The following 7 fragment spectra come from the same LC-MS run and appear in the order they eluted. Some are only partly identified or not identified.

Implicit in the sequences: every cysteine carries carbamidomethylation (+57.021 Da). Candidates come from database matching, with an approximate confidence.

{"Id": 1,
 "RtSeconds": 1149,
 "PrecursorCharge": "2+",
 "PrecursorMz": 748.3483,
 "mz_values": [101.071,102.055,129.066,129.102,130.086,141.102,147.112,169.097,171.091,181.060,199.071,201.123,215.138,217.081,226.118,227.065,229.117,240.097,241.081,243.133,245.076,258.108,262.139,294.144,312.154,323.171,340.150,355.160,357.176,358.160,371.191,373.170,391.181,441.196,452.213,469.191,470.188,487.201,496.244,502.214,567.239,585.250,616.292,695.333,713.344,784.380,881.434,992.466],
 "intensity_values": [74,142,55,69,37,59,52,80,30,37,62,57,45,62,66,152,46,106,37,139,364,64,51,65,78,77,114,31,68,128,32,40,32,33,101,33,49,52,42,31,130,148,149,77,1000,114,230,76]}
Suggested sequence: EDLEQPAPPQEDK
Posterior probability: 0.99
Monoisotopic mass: 1494.6838 Da
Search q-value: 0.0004
Protein match: Gamma-synuclein (SNCG, A0A9L0RMF5)
Annotation: 147.11 -> y1 | 262.14 -> y2 | 391.18 -> y3 | 616.29 -> y5 | 713.34 -> y6 | 357.18 -> y6²⁺ | 784.38 -> y7 | 881.43 -> y8 | 245.08 -> b2 | 358.16 -> b3 | 487.20 -> b4 | 129.10 -> y1-H2O | 130.09 -> y1-NH3 | 373.17 -> y3-H2O | 502.21 -> y4-NH3 | 695.33 -> y6-H2O | 992.47 -> y9-NH3 | 496.24 -> y9-H2O²⁺ | 227.07 -> b2-H2O | 340.15 -> b3-H2O | 469.19 -> b4-H2O | 102.06 -> a1 | 217.08 -> a2 | 141.10 -> int. PA-CO | 169.10 -> int. PA | 201.12 -> int. DL-CO | 215.14 -> int. LE-CO | 226.12 -> int. QP | 229.12 -> int. DL | 240.10 -> int. EQ-H2O | 243.13 -> int. LE | 258.11 -> int. EQ | 323.17 -> int. PPQ | 355.16 -> int. EQP | 371.19 -> int. LEQ | 452.21 -> int. PPQE | 470.19 -> int. PQED | 567.24 -> int. PPQED | 101.07 -> Q immonium

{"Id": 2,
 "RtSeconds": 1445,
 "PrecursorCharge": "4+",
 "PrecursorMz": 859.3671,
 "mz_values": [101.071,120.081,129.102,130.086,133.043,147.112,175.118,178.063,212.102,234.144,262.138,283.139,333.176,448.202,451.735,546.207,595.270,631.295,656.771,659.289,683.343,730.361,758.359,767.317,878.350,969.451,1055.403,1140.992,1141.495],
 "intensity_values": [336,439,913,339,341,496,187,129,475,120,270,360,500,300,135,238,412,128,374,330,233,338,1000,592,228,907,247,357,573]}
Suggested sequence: DNCRLVPNPGQEDADRDGVGDVCQGDFDADK
Posterior probability: 0.90
Monoisotopic mass: 3433.4535 Da
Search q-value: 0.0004
Protein match: Cartilage oligomeric matrix protein (COMP, F6U3D3)
Annotation: 147.11 -> y1 | 262.14 -> y2 | 333.18 -> y3 | 448.20 -> y4 | 595.27 -> y5 | 767.32 -> y7 | 1055.40 -> y9 | 546.21 -> b4 | 659.29 -> b5 | 758.36 -> b6 | 969.45 -> b8 | 1140.99 -> b21²⁺ | 129.10 -> y1-H2O | 130.09 -> y1-NH3 | 878.35 -> y8-NH3 | 631.30 -> a5 | 730.36 -> a6 | 212.10 -> int. PN | 283.14 -> int. PGQ | 101.07 -> Q immonium | 120.08 -> F immonium | 133.04 -> C(cam) immonium | 1141.50 -> b21²⁺ isotope

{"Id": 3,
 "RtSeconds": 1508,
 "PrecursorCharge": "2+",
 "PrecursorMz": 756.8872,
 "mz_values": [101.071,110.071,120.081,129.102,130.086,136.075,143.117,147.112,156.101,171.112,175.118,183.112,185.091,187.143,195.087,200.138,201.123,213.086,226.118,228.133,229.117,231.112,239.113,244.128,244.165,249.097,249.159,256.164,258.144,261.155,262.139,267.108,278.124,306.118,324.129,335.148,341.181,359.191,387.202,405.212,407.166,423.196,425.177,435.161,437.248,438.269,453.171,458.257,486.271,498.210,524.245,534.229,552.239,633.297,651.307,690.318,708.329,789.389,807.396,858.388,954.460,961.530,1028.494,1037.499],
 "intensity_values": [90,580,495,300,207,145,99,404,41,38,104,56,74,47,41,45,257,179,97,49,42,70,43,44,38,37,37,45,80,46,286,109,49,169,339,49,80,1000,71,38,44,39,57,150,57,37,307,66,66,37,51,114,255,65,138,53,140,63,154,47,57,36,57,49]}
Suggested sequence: EGHEVVGVFTVPDK
Posterior probability: 0.99
Monoisotopic mass: 1511.7620 Da
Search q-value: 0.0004
Protein match: 10-formyltetrahydrofolate dehydrogenase (ALDH1L1, H9H007)
Annotation: 147.11 -> y1 | 262.14 -> y2 | 359.19 -> y3 | 458.26 -> y4 | 961.53 -> y9 | 324.13 -> b3 | 453.17 -> b4 | 552.24 -> b5 | 651.31 -> b6 | 708.33 -> b7 | 807.40 -> b8 | 954.46 -> b9 | 129.10 -> y1-H2O | 130.09 -> y1-NH3 | 244.13 -> y2-H2O | 341.18 -> y3-H2O | 306.12 -> b3-H2O | 435.16 -> b4-H2O | 534.23 -> b5-H2O | 633.30 -> b6-H2O | 690.32 -> b7-H2O | 789.39 -> b8-H2O | 1037.50 -> b10-H2O | 425.18 -> a4 | 524.25 -> a5 | 183.11 -> int. TV-H2O | 185.09 -> int. PD-CO | 195.09 -> int. GH | 201.12 -> int. TV | 213.09 -> int. PD | 229.12 -> int. EV | 239.11 -> int. HE-CO | 249.10 -> int. HE-H2O | 256.16 -> int. VVG | 267.11 -> int. HE | 405.21 -> int. GVFT | 423.20 -> int. GHEV | 110.07 -> H immonium | 120.08 -> F immonium

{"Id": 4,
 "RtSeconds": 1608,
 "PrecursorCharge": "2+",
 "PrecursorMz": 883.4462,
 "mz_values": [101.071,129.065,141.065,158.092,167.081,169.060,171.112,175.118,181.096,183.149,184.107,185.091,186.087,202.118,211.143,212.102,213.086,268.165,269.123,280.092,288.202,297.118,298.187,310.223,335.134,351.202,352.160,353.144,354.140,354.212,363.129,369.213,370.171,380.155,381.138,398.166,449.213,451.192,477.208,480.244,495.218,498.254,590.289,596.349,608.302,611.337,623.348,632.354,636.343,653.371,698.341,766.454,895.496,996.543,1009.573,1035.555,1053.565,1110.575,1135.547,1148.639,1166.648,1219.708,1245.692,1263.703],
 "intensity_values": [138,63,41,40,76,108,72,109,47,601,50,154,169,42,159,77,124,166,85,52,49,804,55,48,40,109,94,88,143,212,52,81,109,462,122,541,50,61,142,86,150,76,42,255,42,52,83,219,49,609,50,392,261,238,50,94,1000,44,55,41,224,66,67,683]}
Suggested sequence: no confident match

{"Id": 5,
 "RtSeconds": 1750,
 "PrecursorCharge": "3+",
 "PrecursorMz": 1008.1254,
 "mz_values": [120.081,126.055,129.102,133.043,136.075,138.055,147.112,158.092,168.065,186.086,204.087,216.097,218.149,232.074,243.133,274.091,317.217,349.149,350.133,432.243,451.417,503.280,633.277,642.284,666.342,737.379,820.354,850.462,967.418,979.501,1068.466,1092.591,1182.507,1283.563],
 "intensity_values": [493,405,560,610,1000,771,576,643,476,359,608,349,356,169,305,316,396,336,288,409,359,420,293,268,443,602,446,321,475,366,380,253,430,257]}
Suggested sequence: NAYARDEFTNTCAADTEIELAYADVAK
Posterior probability: 0.99
Monoisotopic mass: 3021.3662 Da
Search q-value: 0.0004
Protein match: Chloride intracellular channel protein (CLIC5, A0A3Q2H2M2)
Annotation: 147.11 -> y1 | 218.15 -> y2 | 317.22 -> y3 | 432.24 -> y4 | 503.28 -> y5 | 666.34 -> y6 | 737.38 -> y7 | 850.46 -> y8 | 979.50 -> y9 | 1092.59 -> y10 | 186.09 -> b2 | 349.15 -> b3 | 820.35 -> b7 | 967.42 -> b8 | 1068.47 -> b9 | 1182.51 -> b10 | 1283.56 -> b11 | 642.28 -> b11²⁺ | 129.10 -> y1-H2O | 633.28 -> b11-H2O²⁺ | 158.09 -> a2 | 216.10 -> int. TN | 232.07 -> int. CA | 243.13 -> int. EI | 350.13 -> int. YAD | 120.08 -> F immonium | 133.04 -> C(cam) immonium | 136.08 -> Y immonium

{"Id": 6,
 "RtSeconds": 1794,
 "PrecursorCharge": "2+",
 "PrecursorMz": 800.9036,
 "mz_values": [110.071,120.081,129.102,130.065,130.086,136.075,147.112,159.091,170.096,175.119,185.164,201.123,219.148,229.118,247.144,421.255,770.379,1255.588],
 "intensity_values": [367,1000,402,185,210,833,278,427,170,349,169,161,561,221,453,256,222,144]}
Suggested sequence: VFVEEQVYADFVR
Posterior probability: 0.90
Monoisotopic mass: 1599.7933 Da
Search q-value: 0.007
Protein match: Retinaldehyde dehydrogenase 3 (ALDH1A3, A0A9L0SS01)
Annotation: 175.12 -> y1 | 421.26 -> y3 | 770.38 -> y6 | 1255.59 -> y10 | 247.14 -> b2 | 219.15 -> a2 | 201.12 -> int. VE-CO | 229.12 -> int. VE | 120.08 -> F immonium | 136.08 -> Y immonium

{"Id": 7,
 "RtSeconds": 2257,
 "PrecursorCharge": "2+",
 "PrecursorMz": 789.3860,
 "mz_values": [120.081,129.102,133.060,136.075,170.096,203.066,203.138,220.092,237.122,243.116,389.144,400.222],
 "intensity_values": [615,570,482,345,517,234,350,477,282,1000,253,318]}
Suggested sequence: SWDVETATELLLSN
Posterior probability: 0.60
Competing matches: another sequence or form, 0.40
Annotation: 133.06 -> y1 | 220.09 -> y2 | 389.14 -> b3 | 203.07 -> y2-NH3

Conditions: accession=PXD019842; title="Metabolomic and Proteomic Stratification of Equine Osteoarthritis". The sample material stems from Equus caballus. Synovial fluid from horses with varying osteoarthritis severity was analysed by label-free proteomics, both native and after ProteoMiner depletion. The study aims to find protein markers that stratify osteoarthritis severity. Sample details: material: synovial fluid; extract: ProteoMiner depleted. The digest was prepared with trypsin. Source instrument: Q Exactive.